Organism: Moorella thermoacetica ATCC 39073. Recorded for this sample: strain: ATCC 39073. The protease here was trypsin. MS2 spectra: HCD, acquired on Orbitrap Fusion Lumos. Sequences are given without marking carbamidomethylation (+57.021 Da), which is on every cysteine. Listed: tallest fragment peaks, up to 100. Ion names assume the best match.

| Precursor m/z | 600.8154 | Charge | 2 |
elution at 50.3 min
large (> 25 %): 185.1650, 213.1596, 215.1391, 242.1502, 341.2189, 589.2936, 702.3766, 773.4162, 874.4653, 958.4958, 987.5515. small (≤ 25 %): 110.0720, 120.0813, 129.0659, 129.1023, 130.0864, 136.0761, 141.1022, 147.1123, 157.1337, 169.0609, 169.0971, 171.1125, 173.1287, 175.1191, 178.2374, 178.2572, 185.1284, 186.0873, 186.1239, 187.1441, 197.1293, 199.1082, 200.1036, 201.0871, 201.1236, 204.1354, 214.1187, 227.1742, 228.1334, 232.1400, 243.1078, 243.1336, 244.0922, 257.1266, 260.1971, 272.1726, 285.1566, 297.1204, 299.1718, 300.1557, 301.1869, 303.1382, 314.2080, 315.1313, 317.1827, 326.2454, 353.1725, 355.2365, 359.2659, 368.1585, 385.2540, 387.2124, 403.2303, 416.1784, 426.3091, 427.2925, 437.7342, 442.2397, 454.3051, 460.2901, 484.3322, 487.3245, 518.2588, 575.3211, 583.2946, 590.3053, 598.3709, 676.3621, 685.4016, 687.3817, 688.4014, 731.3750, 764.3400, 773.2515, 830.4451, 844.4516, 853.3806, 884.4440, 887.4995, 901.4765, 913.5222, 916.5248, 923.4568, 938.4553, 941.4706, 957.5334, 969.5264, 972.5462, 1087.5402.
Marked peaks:
y1 175.1191
y3 403.2303
y4 518.2588
y5 589.2936
y6 702.3766
y7 773.4162
y7^2 387.2124
y8 901.4765
y9 958.4958
y10 1087.5402
b2 243.1336
b3 300.1557
y8-17 884.4440
y8-18^2 442.2397
y9-17 941.4706
a2 215.1391
AL-28 internal 157.1337
AL internal 185.1284
GQ internal 186.0873
QA internal 200.1036
GQA internal 257.1266
EGQ-18 internal 297.1204
EGQ internal 315.1313
Ranking:
1. LEGQALADLDR [99%]
Chemical formula: C50H85N15O19; Explained intensity: 45%; Bonds covered: 9 of 10; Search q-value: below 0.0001; Neutral mass: 1199.616 Da; Order not shown by the fragments: L9-D10
Further peaks fit a co-eluting peptide: LVITPTDTIAR/2 at m/z 600.35, with b2 213.1596, b3 326.2454, b4 427.2925, y4 460.2901, y6 676.3621, y8 874.4653, y9 987.5515